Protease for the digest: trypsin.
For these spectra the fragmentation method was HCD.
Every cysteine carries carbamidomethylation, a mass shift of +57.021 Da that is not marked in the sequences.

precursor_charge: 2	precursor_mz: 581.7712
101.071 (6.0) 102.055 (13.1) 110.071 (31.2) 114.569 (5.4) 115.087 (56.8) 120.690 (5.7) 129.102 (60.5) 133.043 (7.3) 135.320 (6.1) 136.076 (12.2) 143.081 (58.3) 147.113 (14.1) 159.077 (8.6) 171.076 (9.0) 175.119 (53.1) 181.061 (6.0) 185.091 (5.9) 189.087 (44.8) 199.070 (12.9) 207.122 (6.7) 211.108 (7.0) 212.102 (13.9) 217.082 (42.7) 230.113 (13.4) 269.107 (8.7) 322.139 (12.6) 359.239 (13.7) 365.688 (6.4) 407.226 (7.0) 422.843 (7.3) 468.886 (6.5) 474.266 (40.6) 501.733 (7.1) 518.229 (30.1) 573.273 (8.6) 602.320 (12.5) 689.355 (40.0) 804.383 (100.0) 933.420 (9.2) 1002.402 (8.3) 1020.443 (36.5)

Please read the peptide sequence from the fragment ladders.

Given a precursor m/z of 581.7712 and a charge of 2+, the neutral mass equals 1161.528 Da.

Start at 19.018 (water plus a proton) and follow the y series from the C-terminus:
y1 175.119: +156.101 = R
y3 359.239: +184.120 = possibly A + L/I
y4 474.266: +115.027 = D
y5 602.320: +128.054 = Q
y6 689.355: +87.035 = S
y7 804.383: +115.028 = possibly D
y8 933.420: +129.037 = E
Gap between the last y ion and the whole peptide (MH+): 229.12 = possibly Q + T

For the b series, read from the N-terminus and start from a proton (1.007):
b2 143.081: +142.074 = possibly A + A
b3 230.113: +87.032 = S

Partial sequence: <gap 142.074>SE<gap 115.028>SQD<gap 184.120>R.

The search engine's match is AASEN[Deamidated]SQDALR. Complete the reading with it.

142.074: AA, 142.074 by calculation
115.028: N[Deamidated], 115.027 by calculation
184.120: AL, 184.121 by calculation
Whole peptide: calculated 1161.526 Da, measured 1161.528.

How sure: secure, 99%
Matched peaks: 101.071 (Imm-Q), 102.055 (Imm-E), 115.087 (a2), 143.081 (b2), 159.077 (int(AS)), 175.119 (y1), 189.087 (int(SE-CO)), 199.070 (int(SE-H2O)), 212.102 (b3-H2O), 217.082 (int(SE)), 230.113 (b3), 359.239 (y3), 474.266 (y4), 602.320 (y5), 689.355 (y6), 804.383 (y7), 933.420 (y8)